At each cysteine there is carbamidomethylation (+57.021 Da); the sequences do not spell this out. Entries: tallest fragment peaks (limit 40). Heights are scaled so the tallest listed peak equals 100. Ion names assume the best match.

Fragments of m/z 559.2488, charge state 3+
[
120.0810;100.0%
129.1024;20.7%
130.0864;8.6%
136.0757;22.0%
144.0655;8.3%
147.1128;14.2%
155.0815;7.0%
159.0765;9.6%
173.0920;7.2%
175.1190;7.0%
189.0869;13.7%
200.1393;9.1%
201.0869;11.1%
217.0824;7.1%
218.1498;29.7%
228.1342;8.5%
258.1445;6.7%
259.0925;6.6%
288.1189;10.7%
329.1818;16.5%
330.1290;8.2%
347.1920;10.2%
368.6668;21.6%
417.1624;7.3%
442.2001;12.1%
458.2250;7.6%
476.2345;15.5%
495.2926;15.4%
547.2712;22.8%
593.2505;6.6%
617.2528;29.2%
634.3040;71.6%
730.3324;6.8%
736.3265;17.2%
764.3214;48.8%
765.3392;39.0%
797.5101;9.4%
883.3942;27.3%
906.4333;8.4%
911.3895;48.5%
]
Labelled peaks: 120.08 is F immonium, 634.30 is y(6), 764.32 is b(6), 911.39 is b(7), 765.34 is y(7), 218.15 is y(2), 617.25 is b(5), 883.39 is a(7), 547.27 is y(5), 129.10 is y(1)-H2O, 736.33 is a(6), 329.18 is y(3)-H2O, 476.23 is y(4), 147.11 is y(1), 189.09 is a(2), 201.09 is internal AE, 288.12 is internal SAE, 347.19 is y(3), 159.08 is internal SA, 200.14 is y(2)-H2O, 130.09 is y(1)-NH3, 330.13 is internal AEE, 458.23 is y(4)-H2O, 417.16 is internal SAEE, 173.09 is internal AE-CO, 217.08 is b(2), 730.33 is y(12)++, 259.09 is internal EE
Candidates, best first:
#1 DTERDFFMSAEEAK, probability 0.99
Elemental formula: C71H106N18O27S | Precursor error: +3.0 ppm | Share of listed intensity explained: 82% | Bond coverage: 10 of 13 | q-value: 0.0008 | Protein's organism: Acetivibrio thermocellus

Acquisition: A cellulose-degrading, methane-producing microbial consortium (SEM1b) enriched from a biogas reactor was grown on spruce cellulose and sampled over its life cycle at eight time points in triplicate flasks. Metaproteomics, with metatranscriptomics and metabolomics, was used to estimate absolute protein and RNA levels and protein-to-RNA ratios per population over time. Recorded for this sample: organism: SEM1b microbial consortium (Ruminiclostridium thermocellum, Coprothermobacter proteolyticus, Methanothermobacter thermautotrophicus and others); material: cells from culture; medium: spruce cellulose medium; time: 13 h. The enzyme used for digestion was trypsin. The measurements used Q Exactive as the mass spectrometer and HCD for fragmentation.